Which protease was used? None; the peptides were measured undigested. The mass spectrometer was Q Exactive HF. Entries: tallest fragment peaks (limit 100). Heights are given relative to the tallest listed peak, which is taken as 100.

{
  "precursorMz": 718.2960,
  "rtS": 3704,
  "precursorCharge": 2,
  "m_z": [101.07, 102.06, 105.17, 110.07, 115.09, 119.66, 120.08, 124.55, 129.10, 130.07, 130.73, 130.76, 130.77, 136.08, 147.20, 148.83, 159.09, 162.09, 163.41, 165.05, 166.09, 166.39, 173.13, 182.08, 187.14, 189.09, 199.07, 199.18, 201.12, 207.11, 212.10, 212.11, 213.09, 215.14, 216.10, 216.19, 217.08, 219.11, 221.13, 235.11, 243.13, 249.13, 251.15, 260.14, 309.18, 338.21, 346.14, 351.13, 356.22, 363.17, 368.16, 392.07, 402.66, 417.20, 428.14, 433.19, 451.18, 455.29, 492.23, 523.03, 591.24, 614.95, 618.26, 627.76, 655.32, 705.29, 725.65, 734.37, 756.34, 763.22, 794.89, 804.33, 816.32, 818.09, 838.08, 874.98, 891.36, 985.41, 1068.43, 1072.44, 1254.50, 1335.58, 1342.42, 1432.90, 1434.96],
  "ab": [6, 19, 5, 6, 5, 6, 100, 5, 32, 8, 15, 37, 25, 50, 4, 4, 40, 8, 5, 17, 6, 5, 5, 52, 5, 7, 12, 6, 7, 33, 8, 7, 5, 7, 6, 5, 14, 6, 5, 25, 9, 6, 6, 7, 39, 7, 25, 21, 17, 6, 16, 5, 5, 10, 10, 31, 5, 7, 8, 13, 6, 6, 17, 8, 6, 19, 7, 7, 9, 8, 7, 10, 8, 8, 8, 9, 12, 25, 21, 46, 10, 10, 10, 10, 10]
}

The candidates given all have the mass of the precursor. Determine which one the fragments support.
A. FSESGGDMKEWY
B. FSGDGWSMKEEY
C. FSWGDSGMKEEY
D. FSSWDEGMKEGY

A fits best.

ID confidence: high
Assigned peaks: imm. E at 102.06; imm. F at 120.08; imm. Y at 136.08; imm. W at 159.09; y1 at 182.08; a2 at 207.11; b2 at 235.11; b3-H2O at 346.14; y2 at 368.16; b4 at 451.18; b11++ at 627.76; y5 at 756.34; y8 at 985.41; b10 at 1068.43; y9 at 1072.44; b11 at 1254.50